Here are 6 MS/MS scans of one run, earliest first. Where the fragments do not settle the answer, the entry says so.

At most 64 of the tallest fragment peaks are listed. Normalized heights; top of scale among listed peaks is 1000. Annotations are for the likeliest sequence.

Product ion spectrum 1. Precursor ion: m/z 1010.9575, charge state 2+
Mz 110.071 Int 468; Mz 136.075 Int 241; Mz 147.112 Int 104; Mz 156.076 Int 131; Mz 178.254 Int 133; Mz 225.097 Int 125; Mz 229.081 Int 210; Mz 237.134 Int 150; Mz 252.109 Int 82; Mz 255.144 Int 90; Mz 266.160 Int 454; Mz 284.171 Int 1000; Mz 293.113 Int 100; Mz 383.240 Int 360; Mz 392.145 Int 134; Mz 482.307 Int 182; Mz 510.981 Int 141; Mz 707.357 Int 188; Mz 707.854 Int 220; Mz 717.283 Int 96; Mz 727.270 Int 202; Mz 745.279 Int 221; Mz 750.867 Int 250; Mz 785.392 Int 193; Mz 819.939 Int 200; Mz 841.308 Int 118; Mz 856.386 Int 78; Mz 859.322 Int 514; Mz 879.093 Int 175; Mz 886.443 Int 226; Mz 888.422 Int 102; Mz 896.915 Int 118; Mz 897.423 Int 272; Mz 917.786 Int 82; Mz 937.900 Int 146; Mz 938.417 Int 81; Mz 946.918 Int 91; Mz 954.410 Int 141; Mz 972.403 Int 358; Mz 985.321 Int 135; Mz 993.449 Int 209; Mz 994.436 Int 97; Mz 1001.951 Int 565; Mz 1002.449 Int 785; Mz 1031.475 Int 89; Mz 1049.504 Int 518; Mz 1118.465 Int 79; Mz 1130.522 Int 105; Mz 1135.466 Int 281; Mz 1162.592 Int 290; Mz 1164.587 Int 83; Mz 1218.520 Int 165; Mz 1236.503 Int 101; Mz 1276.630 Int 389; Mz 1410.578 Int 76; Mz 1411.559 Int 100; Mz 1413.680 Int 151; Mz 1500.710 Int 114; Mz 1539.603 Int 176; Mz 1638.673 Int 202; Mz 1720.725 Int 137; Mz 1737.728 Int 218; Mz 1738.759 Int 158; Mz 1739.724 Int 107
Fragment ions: 110.071: immonium H | 136.075: immonium Y | 147.112: y1 | 225.097: internal-SH | 229.081: b2 | 237.134: internal-VH | 252.109: internal-HN | 266.160: y2-H2O | 284.171: y2 | 293.113: internal-YE | 383.240: y3 | 392.145: b3 | 482.307: y4 | 707.357: y11++ | 707.854: y11++ M+1 | 717.283: a6 | 727.270: b6-H2O | 745.279: b6 | 750.867: y12++ | 785.392: y6 | 841.308: b7-H2O | 859.322: b7 | 886.443: y7 | 896.915: y14++ | 937.900: b15++ | 972.403: b8 | 1001.951: parent-H2O++ | 1002.449: parent-NH3++ | 1049.504: y8 | 1135.466: b9 | 1162.592: y9 | 1218.520: b10-H2O | 1236.503: b10 | 1276.630: y10 | 1410.578: b11 | 1413.680: y11 | 1500.710: y12 | 1539.603: b12 | 1638.673: b13 | 1720.725: b14-NH3 | 1737.728: b14
Peptide call: [+42.0106]-ADYESHNLYTC[+71.0371]EVVHK [0.40]; else other [0.60]

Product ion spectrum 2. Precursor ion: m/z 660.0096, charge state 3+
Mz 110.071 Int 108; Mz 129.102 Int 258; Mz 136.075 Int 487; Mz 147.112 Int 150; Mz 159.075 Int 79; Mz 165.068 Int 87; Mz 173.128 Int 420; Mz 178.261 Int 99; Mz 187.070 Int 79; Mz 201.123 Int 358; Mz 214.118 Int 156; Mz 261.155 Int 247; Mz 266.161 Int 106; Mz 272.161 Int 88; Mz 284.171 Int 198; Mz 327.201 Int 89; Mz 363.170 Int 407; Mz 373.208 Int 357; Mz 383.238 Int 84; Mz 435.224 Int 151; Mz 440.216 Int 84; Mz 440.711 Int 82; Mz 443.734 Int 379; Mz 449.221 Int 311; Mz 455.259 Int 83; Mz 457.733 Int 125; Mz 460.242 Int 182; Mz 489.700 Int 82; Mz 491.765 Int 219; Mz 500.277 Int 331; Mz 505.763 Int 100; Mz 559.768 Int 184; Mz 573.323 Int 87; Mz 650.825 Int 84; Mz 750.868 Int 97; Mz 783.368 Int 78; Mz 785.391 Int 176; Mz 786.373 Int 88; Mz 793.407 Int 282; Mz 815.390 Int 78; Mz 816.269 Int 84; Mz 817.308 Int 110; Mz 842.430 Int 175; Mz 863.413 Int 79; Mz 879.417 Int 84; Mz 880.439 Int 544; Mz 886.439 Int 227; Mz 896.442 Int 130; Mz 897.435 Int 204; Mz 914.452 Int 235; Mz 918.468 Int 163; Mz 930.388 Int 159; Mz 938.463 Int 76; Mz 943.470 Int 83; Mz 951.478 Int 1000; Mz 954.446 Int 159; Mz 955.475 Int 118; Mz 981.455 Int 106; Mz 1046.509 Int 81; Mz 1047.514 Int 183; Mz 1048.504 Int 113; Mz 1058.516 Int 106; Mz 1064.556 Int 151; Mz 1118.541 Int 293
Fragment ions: 129.102: y1-H2O | 136.075: immonium Y | 147.112: y1 | 272.161: internal-IAS | 373.208: y3 | 449.221: b8-NH3++ | 457.733: b8++ | 460.242: y4 | 505.763: b9-NH3++ | 573.323: y5 | 783.368: b7-H2O | 793.407: y7 | 863.413: y8-NH3 | 880.439: y8 | 896.442: b8-H2O | 897.435: b8-NH3 | 914.452: b8 | 951.478: y9 | 1064.556: y10
Peptide call: KGSK[Acetyl]EDNLIASGYLSPEK [0.15]; else K[Acetyl]GSKEDNLIASGYLSPEK [0.10]; else [Acetyl]-KGSKEDNLIASGYLSPEK [0.10]; else other [0.65]
Too few site-determining ions to place the modification firmly.

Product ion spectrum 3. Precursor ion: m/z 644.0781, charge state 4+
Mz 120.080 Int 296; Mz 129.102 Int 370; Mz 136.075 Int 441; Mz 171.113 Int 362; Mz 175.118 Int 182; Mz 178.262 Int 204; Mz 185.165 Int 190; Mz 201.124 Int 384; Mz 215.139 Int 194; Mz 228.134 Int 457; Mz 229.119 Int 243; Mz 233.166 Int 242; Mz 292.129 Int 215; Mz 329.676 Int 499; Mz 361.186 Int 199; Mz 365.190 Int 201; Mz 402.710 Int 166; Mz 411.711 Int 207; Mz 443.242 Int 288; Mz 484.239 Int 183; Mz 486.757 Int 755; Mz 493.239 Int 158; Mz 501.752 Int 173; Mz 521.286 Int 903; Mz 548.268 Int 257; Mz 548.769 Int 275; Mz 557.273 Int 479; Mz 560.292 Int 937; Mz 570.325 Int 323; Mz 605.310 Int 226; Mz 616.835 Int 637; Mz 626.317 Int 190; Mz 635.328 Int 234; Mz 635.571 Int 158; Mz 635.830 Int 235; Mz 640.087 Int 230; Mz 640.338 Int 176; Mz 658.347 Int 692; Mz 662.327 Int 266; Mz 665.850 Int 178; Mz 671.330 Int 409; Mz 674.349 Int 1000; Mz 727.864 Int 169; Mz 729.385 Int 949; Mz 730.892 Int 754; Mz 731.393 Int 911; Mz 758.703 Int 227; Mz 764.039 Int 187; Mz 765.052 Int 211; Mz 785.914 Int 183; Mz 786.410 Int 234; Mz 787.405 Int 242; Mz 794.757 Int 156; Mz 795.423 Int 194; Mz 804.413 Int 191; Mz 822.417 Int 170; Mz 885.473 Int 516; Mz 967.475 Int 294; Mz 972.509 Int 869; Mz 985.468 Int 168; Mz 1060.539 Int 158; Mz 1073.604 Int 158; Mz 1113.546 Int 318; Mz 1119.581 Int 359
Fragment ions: 120.080: immonium F | 136.075: immonium Y | 171.113: internal-VA | 175.118: y1 | 201.124: internal-LD-CO | 228.134: internal-GVA | 229.119: internal-LD | 292.129: internal-YQ | 329.676: y6++ | 361.186: b6++ | 365.190: y7++ | 402.710: b7-H2O++ | 411.711: b7++ | 443.242: y9++ | 484.239: b8-H2O++ | 486.757: y10++ | 493.239: b8++ | 521.286: y5 | 548.268: b9-H2O++ | 548.769: b9-H2O++ M+1 | 557.273: b9++ | 560.292: y11++ | 605.310: b10-NH3++ | 616.835: y12++ | 658.347: y6 | 662.327: b11-H2O++ | 671.330: b11++ | 674.349: y13++ | 727.864: b12++ | 729.385: y7 | 730.892: y14++ | 731.393: y14++ M+1 | 764.039: y21+++ | 785.914: y15-H2O++ | 786.410: y15-NH3++ | 804.413: b7-H2O | 822.417: b7 | 885.473: y9 | 967.475: b8-H2O | 972.509: y10 | 985.468: b8 | 1113.546: b9 | 1119.581: y11
Peptide call: [Acetyl]-LKDNHATYQLDLFSGVAHGFAAR [0.65]; else other [0.35]

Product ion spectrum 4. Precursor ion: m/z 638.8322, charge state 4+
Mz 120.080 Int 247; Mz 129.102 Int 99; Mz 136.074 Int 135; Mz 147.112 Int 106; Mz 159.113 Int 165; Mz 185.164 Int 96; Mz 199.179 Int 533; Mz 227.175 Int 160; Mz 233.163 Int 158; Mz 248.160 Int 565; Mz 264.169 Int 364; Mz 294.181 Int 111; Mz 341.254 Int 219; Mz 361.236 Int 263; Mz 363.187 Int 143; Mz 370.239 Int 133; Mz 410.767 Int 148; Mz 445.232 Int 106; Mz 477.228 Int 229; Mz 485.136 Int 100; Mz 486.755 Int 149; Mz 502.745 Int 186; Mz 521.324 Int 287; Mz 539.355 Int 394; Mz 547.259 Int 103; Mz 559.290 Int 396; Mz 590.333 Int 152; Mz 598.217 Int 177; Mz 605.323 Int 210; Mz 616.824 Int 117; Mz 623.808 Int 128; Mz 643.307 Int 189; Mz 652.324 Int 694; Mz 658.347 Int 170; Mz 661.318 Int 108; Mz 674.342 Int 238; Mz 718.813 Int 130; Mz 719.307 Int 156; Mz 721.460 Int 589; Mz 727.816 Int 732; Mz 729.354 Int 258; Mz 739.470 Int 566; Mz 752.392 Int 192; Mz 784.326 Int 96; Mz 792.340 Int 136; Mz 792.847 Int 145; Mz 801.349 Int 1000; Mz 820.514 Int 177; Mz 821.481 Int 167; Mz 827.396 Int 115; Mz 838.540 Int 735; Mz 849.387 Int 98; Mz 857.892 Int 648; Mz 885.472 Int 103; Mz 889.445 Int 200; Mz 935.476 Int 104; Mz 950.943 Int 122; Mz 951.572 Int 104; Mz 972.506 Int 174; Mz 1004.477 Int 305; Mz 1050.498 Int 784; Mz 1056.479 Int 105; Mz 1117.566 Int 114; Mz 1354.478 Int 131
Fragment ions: 120.080: immonium F | 129.102: y1-H2O | 147.112: y1 | 248.160: y2 | 341.254: b3 | 361.236: b7-H2O++ | 363.187: y3 | 370.239: b7++ | 410.767: b8-H2O++ | 445.232: y7++ | 477.228: y4 | 485.136: internal-FC[+47.9847]GE | 502.745: y8++ | 539.355: b5 | 559.290: y9++ | 605.323: y5 | 616.824: b11-NH3++ | 623.808: y10++ | 643.307: y11-H2O++ | 652.324: y11++ | 718.813: y12-H2O++ | 719.307: y12-NH3++ | 721.460: b7-H2O | 727.816: y12++ | 739.470: b7 | 752.392: y6 | 792.340: y13-H2O++ | 792.847: y13-NH3++ | 801.349: y13++ | 838.540: b8 | 849.387: y14-NH3++ | 857.892: y14++ | 889.445: y7 | 950.943: y16++ | 1004.477: y8 | 1117.566: y9
Peptide call: KVLPTLSVLFC[+47.9847]GEIDHFKNDTK [0.40]; else other [0.60]

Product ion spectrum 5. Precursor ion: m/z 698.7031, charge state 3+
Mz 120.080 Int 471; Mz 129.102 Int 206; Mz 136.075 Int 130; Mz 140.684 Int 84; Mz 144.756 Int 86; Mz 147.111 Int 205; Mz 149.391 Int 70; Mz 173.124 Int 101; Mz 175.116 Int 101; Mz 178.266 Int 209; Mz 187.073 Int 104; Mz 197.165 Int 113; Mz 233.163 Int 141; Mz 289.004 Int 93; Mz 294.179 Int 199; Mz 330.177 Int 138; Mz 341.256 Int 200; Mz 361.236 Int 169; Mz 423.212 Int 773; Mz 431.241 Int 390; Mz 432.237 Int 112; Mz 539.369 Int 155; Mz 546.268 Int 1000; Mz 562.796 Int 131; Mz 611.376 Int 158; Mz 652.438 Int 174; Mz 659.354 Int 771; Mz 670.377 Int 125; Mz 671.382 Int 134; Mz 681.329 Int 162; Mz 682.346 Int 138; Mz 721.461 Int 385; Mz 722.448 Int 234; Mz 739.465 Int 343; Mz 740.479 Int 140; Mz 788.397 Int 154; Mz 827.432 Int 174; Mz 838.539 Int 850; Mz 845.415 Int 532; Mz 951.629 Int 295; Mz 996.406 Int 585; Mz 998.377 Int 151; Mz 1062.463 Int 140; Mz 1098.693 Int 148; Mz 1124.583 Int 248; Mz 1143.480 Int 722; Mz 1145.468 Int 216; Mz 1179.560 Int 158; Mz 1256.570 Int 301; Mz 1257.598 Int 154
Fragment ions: 120.080: immonium F | 129.102: y1-H2O | 147.111: y1 | 187.073: internal-GE | 294.179: y2 | 330.177: y5++ | 341.256: b3 | 361.236: b7-H2O++ | 423.212: y7++ | 431.241: y3 | 546.268: y4 | 611.376: internal-PTLSVL | 652.438: b6 | 659.354: y5 | 721.461: b7-H2O | 722.448: b7-NH3 | 739.465: b7 | 788.397: y6 | 838.539: b8 | 845.415: y7 | 951.629: b9 | 996.406: y8 | 1098.693: b10 | 1143.480: y9 | 1256.570: y10
Peptide call: KVLPTLSVLFC[+47.9847]GEIDHFK [0.40]; else other [0.60]

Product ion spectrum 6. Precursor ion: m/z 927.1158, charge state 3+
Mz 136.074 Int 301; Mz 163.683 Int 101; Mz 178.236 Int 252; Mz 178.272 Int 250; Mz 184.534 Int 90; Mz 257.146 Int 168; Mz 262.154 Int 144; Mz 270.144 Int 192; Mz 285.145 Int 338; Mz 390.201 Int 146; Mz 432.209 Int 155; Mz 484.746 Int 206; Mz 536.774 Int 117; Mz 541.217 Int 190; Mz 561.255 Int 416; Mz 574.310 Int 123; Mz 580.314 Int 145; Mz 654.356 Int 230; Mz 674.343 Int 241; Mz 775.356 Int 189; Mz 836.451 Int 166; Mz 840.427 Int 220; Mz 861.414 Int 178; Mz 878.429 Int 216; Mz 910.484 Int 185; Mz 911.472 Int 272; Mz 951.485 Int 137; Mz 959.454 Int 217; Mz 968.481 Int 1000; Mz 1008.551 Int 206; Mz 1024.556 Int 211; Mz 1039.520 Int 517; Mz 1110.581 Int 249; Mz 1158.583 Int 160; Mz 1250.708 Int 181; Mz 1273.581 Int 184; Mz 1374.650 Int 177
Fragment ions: 136.074: immonium Y | 257.146: a2 | 285.145: b2 | 390.201: internal-FEL | 432.209: b3 | 484.746: y8++ | 561.255: b4 | 580.314: y5 | 674.343: b5 | 968.481: y8 | 1039.520: y9
Peptide call: [Acetyl]-LEFELTDSLSDITYAAPYQNVGYK [0.40]; else other [0.60]

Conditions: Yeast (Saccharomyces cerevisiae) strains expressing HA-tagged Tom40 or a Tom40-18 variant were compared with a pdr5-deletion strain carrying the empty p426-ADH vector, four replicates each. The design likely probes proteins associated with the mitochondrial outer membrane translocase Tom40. Recorded for this sample: organism: Saccharomyces cerevisiae. Digestion enzyme: trypsin. For these spectra the fragmentation method was HCD.